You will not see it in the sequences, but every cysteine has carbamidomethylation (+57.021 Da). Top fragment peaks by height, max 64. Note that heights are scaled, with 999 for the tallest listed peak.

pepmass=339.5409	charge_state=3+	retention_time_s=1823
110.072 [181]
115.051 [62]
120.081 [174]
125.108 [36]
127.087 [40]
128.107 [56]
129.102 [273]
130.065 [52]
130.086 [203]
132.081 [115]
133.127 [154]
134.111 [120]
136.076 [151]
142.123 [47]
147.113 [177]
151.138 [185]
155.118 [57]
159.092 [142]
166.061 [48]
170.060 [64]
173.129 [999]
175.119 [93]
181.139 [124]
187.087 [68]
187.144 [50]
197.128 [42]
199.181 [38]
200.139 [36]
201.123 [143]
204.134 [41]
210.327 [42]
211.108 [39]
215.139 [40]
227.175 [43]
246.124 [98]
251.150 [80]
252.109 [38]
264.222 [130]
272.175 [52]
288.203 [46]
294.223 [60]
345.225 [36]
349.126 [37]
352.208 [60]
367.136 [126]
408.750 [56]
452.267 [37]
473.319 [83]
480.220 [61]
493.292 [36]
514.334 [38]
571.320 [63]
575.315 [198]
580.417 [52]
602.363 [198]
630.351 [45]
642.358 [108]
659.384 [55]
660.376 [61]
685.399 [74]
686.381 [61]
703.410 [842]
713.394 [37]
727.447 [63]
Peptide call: LSLTERLGK
ID confidence: near certain, 99%
PTMs: none | Theoretical neutral mass: 1015.6026 Da | Error: -1.7 ppm | Share of listed intensity explained: 48% | Protein match: Zinc finger CCCH domain-containing protein 11A (ZC3H11A, O75152) | Protein's organism: Homo sapiens | Neutral mass: 1015.601 Da | Residues whose order the peaks leave open: R6-L7
Interpreted peaks: 173.129 -> a2, 703.410 -> y6, 129.102 -> y1-H2O, 130.086 -> y1-NH3, 602.363 -> y5, 147.113 -> y1, 201.123 -> b2, 473.319 -> y4, 685.399 -> y6-H2O, 686.381 -> y6-NH3, 352.208 -> y6²⁺, 408.750 -> y7²⁺, 187.144 -> internal-LT-CO, 197.128 -> internal-LT-H2O, 204.134 -> y2, 215.139 -> internal-LT, 452.267 -> y8²⁺

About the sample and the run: Source organism: Homo sapiens. Experimental condition: material: T lymphocyte nuclei; silac mix: resting vs IL-2 stimulated 5 min. Proteins were subjected to digestion with trypsin. The method of fragmentation was HCD.